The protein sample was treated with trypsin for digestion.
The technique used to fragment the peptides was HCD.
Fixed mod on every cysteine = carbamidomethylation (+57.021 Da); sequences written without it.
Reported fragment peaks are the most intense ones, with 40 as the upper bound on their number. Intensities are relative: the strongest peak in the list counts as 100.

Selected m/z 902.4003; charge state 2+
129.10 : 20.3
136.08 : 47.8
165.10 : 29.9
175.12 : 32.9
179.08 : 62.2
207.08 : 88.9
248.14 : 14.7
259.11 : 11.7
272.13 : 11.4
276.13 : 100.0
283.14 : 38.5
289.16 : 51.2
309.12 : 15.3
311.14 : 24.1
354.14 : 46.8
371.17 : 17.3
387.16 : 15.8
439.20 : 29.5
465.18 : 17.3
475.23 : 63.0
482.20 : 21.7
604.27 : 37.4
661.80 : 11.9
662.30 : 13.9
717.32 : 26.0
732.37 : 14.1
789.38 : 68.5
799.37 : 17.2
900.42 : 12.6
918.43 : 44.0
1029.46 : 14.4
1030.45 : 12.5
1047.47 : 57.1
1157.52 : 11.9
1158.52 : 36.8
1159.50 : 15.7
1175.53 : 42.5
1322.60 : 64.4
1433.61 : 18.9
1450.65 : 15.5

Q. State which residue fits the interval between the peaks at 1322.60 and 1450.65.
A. Gap of 128.05 observed, consistent with residue mass 128.06 for glutamine (Q).

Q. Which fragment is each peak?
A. 175.12 y1 +R | 289.16 y2 +N | 475.23 y4 +GE | 604.27 y5 +E | 732.37 y6 +K | 789.38 y7 +G | 918.43 y8 +E | 1047.47 y9 +E | 1175.53 y10 +Q | 1322.60 y11 +F | 661.80 y11++ | 1450.65 y12 +Q | 799.37 y13++ +F | 207.08 b1 +[Carbamyl]-Y | 354.14 b2 +F | 482.20 b3 +Q | 272.13 y2-NH3 | 900.42 y8-H2O | 1029.46 y9-H2O | 1030.45 y9-NH3 | 1157.52 y10-H2O | 717.32 y12-NH3++ | 465.18 b3-NH3 | 179.08 a1 | 248.14 internal FQ-CO | 276.13 internal FQ | 136.08 immonium Y | 662.30 y11++ M+1

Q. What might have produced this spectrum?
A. [Carbamyl]-YFQFQEEGKEGENR
Match confidence: 99%
Other contenders: none found

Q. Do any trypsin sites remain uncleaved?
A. Count: 1. Location: after K9.

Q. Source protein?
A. Actin-related protein 2/3 complex subunit 2 (ARPC2, O15144), residues 128 to 141.

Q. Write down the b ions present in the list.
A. b1, b2 and b3.